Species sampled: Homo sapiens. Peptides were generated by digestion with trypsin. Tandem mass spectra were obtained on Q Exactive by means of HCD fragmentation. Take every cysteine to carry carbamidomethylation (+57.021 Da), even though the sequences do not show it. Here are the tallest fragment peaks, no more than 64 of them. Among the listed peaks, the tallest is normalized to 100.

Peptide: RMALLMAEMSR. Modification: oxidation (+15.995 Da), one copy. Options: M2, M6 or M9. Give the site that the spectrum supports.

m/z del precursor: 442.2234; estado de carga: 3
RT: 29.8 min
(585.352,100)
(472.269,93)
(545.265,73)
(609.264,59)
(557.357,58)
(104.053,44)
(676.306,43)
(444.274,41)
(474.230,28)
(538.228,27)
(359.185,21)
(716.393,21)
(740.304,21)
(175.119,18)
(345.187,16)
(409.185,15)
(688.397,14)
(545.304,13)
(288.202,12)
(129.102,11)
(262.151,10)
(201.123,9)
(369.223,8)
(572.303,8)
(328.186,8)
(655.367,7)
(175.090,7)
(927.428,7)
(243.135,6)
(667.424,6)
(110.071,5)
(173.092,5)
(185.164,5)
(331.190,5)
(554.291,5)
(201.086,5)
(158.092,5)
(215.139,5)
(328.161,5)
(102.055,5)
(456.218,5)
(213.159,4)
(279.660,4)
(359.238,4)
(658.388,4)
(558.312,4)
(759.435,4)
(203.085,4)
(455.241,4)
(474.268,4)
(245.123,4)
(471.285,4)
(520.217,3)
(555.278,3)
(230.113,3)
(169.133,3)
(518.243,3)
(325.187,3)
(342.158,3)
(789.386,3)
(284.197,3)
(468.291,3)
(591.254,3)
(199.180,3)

There is a fit between y4 at 538.228, y5 at 609.264 and b6 at 716.393 and M9, and none between y4 at 538.228, y5 at 609.264 and b6 at 716.393 and M6. M9 accounts for b4 at 472.269, b5 at 585.352 and y5 at 609.264, which M2 cannot do. Modified at M9: RMALLMAEM[Oxidation]SR.

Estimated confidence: almost certain
Ions assigned:
  102.06 imm. E
  104.05 imm. M
  158.09 y1-17
  173.09 int AE-28
  175.09 int MA-28
  175.12 y1
  201.09 int AE
  203.09 int MA
  245.12 y2-17
  262.15 y2
  331.19 a3
  342.16 b3-17
  345.19 y3-64
  359.19 b3
  409.19 y3
  444.27 a4
  455.24 b4-17
  472.27 b4
  474.23 y4-64
  520.22 y4-18
  538.23 y4
  545.27 y5-64
  557.36 a5
  585.35 b5
  591.25 y5-18
  609.26 y5
  676.31 y6-64
  688.40 a6
  716.39 b6
  740.30 y6
  789.39 y7-64